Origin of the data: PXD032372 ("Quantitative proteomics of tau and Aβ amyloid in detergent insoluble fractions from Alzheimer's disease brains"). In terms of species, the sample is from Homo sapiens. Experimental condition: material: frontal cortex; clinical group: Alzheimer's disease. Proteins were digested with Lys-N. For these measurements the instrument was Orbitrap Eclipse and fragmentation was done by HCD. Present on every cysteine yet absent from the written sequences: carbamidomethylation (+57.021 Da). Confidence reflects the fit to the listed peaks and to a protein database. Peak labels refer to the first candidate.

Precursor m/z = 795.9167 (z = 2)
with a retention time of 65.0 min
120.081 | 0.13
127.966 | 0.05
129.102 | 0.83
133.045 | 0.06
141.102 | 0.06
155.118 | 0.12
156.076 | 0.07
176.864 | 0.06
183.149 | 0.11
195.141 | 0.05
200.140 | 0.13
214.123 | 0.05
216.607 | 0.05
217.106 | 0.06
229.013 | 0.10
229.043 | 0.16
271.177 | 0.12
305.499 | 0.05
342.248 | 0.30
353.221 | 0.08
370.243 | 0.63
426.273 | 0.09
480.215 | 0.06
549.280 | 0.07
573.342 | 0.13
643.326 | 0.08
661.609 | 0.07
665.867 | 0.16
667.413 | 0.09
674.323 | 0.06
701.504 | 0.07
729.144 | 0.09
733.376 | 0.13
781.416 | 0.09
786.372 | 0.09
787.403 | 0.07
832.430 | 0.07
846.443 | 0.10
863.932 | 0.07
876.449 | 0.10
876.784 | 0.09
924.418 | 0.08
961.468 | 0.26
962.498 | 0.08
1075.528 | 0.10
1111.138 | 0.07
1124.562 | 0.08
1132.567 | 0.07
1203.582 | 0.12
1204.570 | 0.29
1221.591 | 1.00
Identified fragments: 924.42 (y8+), 1124.56 (y10+), 1221.59 (y11+), 200.14 (b2+), 271.18 (b3+), 370.24 (b4+), 667.41 (b7+), 665.87 (b12++), 1203.58 (y11-H2O+), 1204.57 (y11-NH3+), 353.22 (b4-NH3+), 342.25 (a4+), 787.40 (p-NH3++), 426.27 (int. PSIK), 573.34 (int. PSIKF), 120.08 (imm F)
Putative peptide: KAAVPSIKFCLDNGA (high, 90%)
Modified residues: only the fixed ones
Molecular formula: C70H115N19O21S
Precursor error: -3.0 ppm
Explained intensity: 49%
Source protein: Phosphoglycerate kinase 1 (PGK1, P00558)
Residues: 41-55
Organism: Homo sapiens
Precursor neutral mass: 1589.819 Da